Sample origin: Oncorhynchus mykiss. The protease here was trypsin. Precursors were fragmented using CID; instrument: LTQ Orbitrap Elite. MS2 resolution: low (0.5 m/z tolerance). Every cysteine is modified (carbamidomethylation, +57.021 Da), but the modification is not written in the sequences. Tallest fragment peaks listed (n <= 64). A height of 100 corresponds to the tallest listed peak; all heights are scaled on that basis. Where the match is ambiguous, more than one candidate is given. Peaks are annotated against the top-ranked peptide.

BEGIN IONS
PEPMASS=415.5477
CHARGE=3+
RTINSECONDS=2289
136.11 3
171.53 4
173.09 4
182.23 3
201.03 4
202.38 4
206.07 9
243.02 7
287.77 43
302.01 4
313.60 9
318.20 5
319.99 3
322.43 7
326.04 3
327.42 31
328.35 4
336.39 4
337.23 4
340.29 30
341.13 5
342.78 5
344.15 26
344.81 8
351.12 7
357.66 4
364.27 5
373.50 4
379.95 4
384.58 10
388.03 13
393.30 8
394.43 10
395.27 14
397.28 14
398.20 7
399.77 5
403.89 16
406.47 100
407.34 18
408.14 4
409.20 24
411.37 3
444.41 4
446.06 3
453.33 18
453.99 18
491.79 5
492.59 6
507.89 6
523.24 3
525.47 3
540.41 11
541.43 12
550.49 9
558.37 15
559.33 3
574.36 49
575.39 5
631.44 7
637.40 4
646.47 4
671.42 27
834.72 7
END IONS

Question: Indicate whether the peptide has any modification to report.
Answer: The answer is no.

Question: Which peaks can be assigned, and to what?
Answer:
y5+: 574.36
y5++: 287.77
b7-H2O++: 327.42
y3+: 340.29
b7+: 671.42
y6++ or a4+: 344.15
b9++ or b5-H2O+: 453.33
b6+: 558.37
y7++: 388.03
b6-H2O+: 540.41
y4-H2O+: 393.30
y5+ M+1: 575.39
b7++: 336.39
y4+: 411.37
b6+ M+1: 559.33
Y immonium: 136.11

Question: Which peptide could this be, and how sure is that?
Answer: {"KGEGVSLYAPSH": "99%"}